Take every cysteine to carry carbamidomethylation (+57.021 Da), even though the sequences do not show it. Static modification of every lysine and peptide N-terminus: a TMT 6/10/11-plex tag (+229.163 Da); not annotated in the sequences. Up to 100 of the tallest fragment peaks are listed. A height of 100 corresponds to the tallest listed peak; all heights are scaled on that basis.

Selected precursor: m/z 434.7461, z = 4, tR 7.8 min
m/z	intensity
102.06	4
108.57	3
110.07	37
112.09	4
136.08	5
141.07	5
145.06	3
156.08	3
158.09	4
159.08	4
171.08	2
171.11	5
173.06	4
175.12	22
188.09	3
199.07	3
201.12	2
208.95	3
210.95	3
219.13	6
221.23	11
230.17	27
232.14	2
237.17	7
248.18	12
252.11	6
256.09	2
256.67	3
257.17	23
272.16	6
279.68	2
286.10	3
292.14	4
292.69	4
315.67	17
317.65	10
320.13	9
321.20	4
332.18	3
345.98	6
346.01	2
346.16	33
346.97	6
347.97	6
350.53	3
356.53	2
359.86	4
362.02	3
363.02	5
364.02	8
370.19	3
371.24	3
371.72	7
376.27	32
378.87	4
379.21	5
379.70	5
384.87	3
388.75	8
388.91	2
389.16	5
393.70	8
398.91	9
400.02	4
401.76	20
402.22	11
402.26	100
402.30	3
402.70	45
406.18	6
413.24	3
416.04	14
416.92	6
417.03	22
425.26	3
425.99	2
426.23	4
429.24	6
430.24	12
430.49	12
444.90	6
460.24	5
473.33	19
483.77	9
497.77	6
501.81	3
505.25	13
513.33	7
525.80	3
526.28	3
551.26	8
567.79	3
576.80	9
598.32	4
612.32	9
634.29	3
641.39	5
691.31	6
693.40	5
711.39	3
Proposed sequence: REDLNHTGAHK [0.99]
Mods: only the fixed ones
Elemental formula: C68[13C]8H124N22[15N]2O22
Explained intensity: 27%
Bonds covered: 7 of 10
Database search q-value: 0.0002
Ion assignments: 376.27 [y1], 513.33 [y2], 257.17 [y2^2], 292.69 [y3^2], 641.39 [y4], 321.20 [y4^2], 371.72 [y5^2], 315.67 [b3^2], 429.24 [b5^2], 497.77 [b6^2], 332.18 [b6^3], 576.80 [b8^2], 384.87 [b8^3], 612.32 [b9^2], 567.79 [b8-H2O^2], 430.24 [precursor-H2O^4], 430.49 [precursor-NH3^4], 102.06 [imm(E)], 110.07 [imm(H)], 112.09 [imm(R-NH3)], 230.17 [whole tag]

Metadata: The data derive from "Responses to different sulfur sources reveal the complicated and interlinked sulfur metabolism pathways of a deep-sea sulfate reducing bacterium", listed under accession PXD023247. The sample derives from Oceanidesulfovibrio marinus. Conditions of this sample: run type: fraction series; strain: CS1; material: cells. Peptides were produced with trypsin as the protease. Instrument: Q Exactive Plus (fragmentation by HCD).